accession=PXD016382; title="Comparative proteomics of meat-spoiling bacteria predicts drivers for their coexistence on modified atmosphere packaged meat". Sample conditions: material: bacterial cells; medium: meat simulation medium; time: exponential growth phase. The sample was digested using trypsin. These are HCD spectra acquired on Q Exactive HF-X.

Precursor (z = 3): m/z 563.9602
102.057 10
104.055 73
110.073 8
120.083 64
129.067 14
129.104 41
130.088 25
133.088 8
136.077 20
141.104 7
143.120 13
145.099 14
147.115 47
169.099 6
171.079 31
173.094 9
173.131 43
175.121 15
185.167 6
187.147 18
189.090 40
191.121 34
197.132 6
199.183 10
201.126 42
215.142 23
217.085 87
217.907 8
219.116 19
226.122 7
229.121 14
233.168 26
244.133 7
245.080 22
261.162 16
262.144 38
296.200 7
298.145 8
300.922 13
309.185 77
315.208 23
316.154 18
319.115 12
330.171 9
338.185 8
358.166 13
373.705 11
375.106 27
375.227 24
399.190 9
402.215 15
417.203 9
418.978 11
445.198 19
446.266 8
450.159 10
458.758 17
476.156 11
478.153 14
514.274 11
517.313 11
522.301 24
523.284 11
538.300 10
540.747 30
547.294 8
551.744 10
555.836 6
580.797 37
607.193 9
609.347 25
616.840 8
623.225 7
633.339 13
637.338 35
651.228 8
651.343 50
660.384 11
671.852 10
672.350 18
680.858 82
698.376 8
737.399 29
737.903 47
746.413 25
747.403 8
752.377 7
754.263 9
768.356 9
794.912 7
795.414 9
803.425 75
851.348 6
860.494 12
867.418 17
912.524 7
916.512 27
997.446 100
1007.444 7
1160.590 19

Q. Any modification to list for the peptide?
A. No reportable modification.

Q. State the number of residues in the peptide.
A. Its length is 15 residues.

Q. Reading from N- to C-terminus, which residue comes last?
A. Arginine, R.

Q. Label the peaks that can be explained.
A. [(175.12, "y(1)"), (338.19, "y(2)"), (538.30, "y(4)"), (609.35, "y(5)"), (746.41, "y(6)"), (373.71, "y(6)^2"), (803.43, "y(7)"), (402.22, "y(7)^2"), (916.51, "y(8)"), (458.76, "y(8)^2"), (523.28, "y(9)^2"), (1160.59, "y(10)"), (580.80, "y(10)^2"), (637.34, "y(11)^2"), (680.86, "y(12)^2"), (737.40, "y(13)^2"), (794.91, "y(14)^2"), (217.09, "b(2)"), (330.17, "b(3)"), (417.20, "b(4)"), (514.27, "y(9)-H2O^2"), (671.85, "y(12)-H2O^2"), (672.35, "y(12)-NH3^2"), (399.19, "b(4)-H2O"), (189.09, "a(2)"), (298.15, "internal DIS-H2O"), (316.15, "internal DIS"), (358.17, "internal IDE"), (445.20, "internal SIDE"), (102.06, "Imm-E"), (110.07, "Imm-H"), (136.08, "Imm-Y"), (737.90, "y(13)^2 iso1"), (795.41, "y(14)^2 iso1")]

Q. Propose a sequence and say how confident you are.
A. TDISIDEIGHATVYR [very high]

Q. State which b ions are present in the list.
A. b2, b3 and b4.

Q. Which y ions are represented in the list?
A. y1, y2, y4, y5, y6, y7, y8, y9, y10, y11, y12, y13 and y14.

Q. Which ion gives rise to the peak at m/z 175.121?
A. m/z 175.121 is labelled y(1), which refers to the last residue (R), charge 1+.

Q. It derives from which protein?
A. EbsA family protein (RAK27_17725, A0AAW9KED2, Carnobacterium maltaromaticum), residues 83 to 97.